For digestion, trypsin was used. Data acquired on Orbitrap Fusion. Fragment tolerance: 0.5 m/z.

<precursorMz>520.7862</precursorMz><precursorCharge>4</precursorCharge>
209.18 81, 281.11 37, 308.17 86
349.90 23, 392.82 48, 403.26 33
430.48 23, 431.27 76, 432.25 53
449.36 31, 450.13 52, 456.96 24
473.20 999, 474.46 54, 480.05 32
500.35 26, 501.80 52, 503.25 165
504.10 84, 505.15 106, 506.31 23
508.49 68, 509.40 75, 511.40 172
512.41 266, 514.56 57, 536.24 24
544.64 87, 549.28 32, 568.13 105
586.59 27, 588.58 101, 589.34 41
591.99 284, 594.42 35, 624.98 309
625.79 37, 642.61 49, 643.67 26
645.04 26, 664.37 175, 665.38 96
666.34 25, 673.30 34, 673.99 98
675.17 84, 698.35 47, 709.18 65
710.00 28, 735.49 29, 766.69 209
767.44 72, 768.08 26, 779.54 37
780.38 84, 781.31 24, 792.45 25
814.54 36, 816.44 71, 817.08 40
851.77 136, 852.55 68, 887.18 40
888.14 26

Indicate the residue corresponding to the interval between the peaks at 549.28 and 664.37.
Here the gap is 115.09, a match for aspartate (D) with its residue mass of 115.03.

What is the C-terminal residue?
R (arginine).

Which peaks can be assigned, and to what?
b_2 at 209.18; b_3 at 308.17; b_5 at 450.13; y_12^3 at 473.20; y_13^3 at 511.40; y_14^3 at 544.64; b_6 at 549.28; y_15^3 at 568.13; y_9^2 at 588.58; y_16^3 at 591.99; y_17^3 at 624.98; y_10^2 at 645.04; b_7 at 664.37; b_7+i at 665.38; y_5 at 698.35; y_13^2 at 766.69; y_6-NH3 at 780.38; y_6-NH3+i at 781.31; b_9 at 792.45; y_15^2 at 851.77; y_16^2 at 887.18

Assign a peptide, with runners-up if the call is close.
1. AHVAAVDAGIHQLVSHWLR (99%)